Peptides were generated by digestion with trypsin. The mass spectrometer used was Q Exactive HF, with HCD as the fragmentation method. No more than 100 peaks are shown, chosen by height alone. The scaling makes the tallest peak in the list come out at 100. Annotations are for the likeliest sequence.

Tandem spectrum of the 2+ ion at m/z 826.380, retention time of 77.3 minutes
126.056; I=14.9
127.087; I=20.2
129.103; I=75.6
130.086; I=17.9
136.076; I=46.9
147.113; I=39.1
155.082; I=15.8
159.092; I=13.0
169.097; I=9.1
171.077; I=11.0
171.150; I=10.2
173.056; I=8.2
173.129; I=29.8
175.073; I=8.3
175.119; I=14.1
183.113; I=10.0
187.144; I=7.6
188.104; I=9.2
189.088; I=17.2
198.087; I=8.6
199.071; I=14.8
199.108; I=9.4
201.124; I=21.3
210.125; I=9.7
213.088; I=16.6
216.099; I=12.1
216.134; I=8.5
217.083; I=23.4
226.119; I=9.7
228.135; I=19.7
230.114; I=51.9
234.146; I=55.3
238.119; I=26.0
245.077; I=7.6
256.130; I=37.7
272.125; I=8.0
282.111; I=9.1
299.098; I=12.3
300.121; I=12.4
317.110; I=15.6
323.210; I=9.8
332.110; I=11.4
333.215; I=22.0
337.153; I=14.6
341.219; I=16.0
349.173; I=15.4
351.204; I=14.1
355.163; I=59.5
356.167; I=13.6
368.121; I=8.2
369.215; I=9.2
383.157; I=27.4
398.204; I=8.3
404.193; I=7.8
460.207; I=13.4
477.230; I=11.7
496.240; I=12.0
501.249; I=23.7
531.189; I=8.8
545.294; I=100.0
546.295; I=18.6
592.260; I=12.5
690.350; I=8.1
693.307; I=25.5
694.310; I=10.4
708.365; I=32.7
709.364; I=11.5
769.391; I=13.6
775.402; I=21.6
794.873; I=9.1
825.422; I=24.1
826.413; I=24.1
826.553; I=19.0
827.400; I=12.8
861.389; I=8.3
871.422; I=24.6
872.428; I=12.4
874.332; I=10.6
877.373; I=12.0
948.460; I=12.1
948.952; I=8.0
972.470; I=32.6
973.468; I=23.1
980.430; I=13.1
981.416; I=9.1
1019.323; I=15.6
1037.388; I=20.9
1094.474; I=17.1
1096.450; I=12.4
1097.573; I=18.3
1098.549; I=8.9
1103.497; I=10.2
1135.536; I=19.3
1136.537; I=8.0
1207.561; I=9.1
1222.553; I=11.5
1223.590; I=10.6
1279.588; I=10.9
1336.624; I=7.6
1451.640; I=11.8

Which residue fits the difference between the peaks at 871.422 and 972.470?
The match is threonine (T): gap 101.048, residue mass 101.048.

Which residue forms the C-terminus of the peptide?
Lysine, symbol K.

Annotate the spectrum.
y1-H2O (129.10), y1-NH3 (130.09), Imm-Y (136.08), y1 (147.11), a2 (173.13), b2-H2O (183.11), b2 (201.12), PDS-H2O internal (282.11), PDS internal (300.12), SDGG internal (317.11), y3 (333.22), b4-H2O (355.16), b4-H2O M+1 (356.17), y5 (545.29), y5 M+1 (546.30), y6-H2O (690.35), y6 (708.37), y6 M+1 (709.36), y7 (871.42), y7 M+1 (872.43), y8 (972.47), y8 M+1 (973.47), y9 (1135.54), y9 M+1 (1136.54), y11 (1279.59), y13 (1451.64)

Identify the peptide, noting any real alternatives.
1) ISDGGSYTYYPDSVK, confident, 98%

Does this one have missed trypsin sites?
No missed cleavages.

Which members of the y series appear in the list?
y1, y3, y5, y6, y7, y8, y9, y11 and y13.

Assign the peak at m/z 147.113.
The peak at m/z 147.113 is the ion y1, which here means the last residue (K), charge 1+.

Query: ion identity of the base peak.
What appears at m/z 545.294 is y5, namely the last 5 residues (PDSVK), charge 1+.